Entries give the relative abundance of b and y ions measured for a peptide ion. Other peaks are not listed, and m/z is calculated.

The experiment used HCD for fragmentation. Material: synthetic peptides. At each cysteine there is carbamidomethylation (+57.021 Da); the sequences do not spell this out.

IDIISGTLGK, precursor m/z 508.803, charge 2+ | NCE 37
m/z 147.113 intensiteit 17 [y(1)]
m/z 204.134 intensiteit 46 [y(2)]
m/z 229.118 intensiteit 79 [b(2)]
m/z 317.218 intensiteit 36 [y(3)]
m/z 342.202 intensiteit 28 [b(3)]
m/z 418.266 intensiteit 13 [y(4)]
m/z 475.287 intensiteit 35 [y(5)]
m/z 562.320 intensiteit 100 [y(6)]
m/z 675.404 intensiteit 66 [y(7)]
m/z 700.388 intensiteit 1 [b(7)]
m/z 788.488 intensiteit 31 [y(8)]
m/z 903.515 intensiteit 34 [y(9)]

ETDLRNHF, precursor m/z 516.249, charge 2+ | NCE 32
m/z 166.086 intensiteit 25 [y(1)]
m/z 231.098 intensiteit 28 [b(2)]
m/z 303.145 intensiteit 22 [y(2)]
m/z 343.690 intensiteit 52 [y(5)(2+)]
m/z 346.124 intensiteit 20 [b(3)]
m/z 401.204 intensiteit 20 [y(6)(2+)]
m/z 433.709 intensiteit 33 [b(7)(2+)]
m/z 573.289 intensiteit 13 [y(4)]
m/z 686.373 intensiteit 47 [y(5)]
m/z 729.353 intensiteit 37 [b(6)]
m/z 801.400 intensiteit 100 [y(6)]
m/z 866.411 intensiteit 31 [b(7)]

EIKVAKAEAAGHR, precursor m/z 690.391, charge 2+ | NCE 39
m/z 175.119 intensiteit 26 [y(1)]
m/z 243.134 intensiteit 5 [b(2)]
m/z 312.178 intensiteit 4 [y(2)]
m/z 369.199 intensiteit 5 [y(3)]
m/z 371.229 intensiteit 6 [b(3)]
m/z 420.228 intensiteit 4 [y(8)(2+)]
m/z 440.236 intensiteit 6 [y(4)]
m/z 455.746 intensiteit 6 [y(9)(2+)]
m/z 470.297 intensiteit 16 [b(4)]
m/z 505.281 intensiteit 4 [y(10)(2+)]
m/z 511.274 intensiteit 24 [y(5)]
m/z 541.334 intensiteit 5 [b(5)]
m/z 569.328 intensiteit 18 [y(11)(2+)]
m/z 625.870 intensiteit 2 [y(12)(2+)]
m/z 640.316 intensiteit 21 [y(6)]
m/z 711.353 intensiteit 52 [y(7)]
m/z 740.466 intensiteit 1 [b(7)]
m/z 839.448 intensiteit 45 [y(8)]
m/z 910.485 intensiteit 100 [y(9)]
m/z 1009.554 intensiteit 51 [y(10)]
m/z 1137.649 intensiteit 13 [y(11)]

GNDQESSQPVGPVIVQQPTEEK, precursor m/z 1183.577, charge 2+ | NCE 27
m/z 415.157 intensiteit 4 [b(4)]
m/z 544.200 intensiteit 7 [b(5)]
m/z 603.298 intensiteit 41 [y(5)]
m/z 718.264 intensiteit 6 [b(7)]
m/z 731.357 intensiteit 8 [y(6)]
m/z 760.920 intensiteit 7 [y(14)(2+)]
m/z 846.322 intensiteit 17 [b(8)]
m/z 859.416 intensiteit 15 [y(7)]
m/z 958.484 intensiteit 21 [y(8)]
m/z 1042.444 intensiteit 7 [b(10)]
m/z 1071.568 intensiteit 12 [y(9)]
m/z 1267.689 intensiteit 23 [y(11)]
m/z 1324.711 intensiteit 41 [y(12)]
m/z 1520.832 intensiteit 100 [y(14)]
m/z 1735.922 intensiteit 5 [y(16)]
m/z 1763.856 intensiteit 8 [b(17)]
m/z 1822.954 intensiteit 6 [y(17)]